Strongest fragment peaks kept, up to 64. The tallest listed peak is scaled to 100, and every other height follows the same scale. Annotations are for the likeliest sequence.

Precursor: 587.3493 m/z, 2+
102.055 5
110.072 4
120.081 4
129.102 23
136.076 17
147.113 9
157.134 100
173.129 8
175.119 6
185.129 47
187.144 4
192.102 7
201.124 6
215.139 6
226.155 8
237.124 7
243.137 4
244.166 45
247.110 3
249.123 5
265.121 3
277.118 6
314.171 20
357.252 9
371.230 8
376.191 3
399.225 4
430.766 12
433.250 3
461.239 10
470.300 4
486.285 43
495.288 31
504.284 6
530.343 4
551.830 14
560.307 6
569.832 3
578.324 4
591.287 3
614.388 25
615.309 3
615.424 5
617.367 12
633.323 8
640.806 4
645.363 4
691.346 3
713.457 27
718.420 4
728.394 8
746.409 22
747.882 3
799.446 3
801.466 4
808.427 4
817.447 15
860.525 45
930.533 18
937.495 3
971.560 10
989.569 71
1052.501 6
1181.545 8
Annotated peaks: 147.113 (y1 +K); 244.166 (y2 +P); 357.252 (y3 +L); 614.388 (y5 +KE); 713.457 (y6 +V); 860.525 (y7 +F); 430.766 (y7²⁺); 989.569 (y8 +E); 495.288 (y8²⁺); 551.830 (y9²⁺ +I); 185.129 (b2 +AI); 314.171 (b3 +E); 461.239 (b4 +F); 560.307 (b5 +V); 817.447 (b7 +KE); 930.533 (b8 +L); 129.102 (y1-H2O); 226.155 (y2-H2O); 971.560 (y8-H2O); 157.134 (a2); 249.123 (internal-EF-CO); 277.118 (internal-EF); 371.230 (internal-KEL); 470.300 (internal-VKEL); 504.284 (internal-EFVK); 102.055 (imm. E); 120.081 (imm. F)
Peptide: AIEFVKELPK, 99%
Chemical formula: C56H92N12O15 | Calculated mass: 1172.6805 Da | Mass error: +3.0 ppm | Share of listed intensity explained: 70% | Bonds covered: 8 of 9 | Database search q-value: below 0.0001 | Protein: Acetyl-CoA synthetase, AMP-forming-related (MMP1274, Q6LXS4) | Precursor neutral mass: 1172.684 Da | Residues the ladder does not order: K6-E7

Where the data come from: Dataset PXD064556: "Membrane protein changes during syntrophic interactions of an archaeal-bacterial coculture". Species listed for the study: Nitratidesulfovibrio vulgaris str. Hildenborough and Methanococcus maripaludis S2. The sample: treatment: monoculture; material: whole cells; medium: CCMA medium, anaerobic, 37 °C; time: stationary phase. The protease here was trypsin. Fragment spectra were generated by HCD and measured on Orbitrap Exploris 480.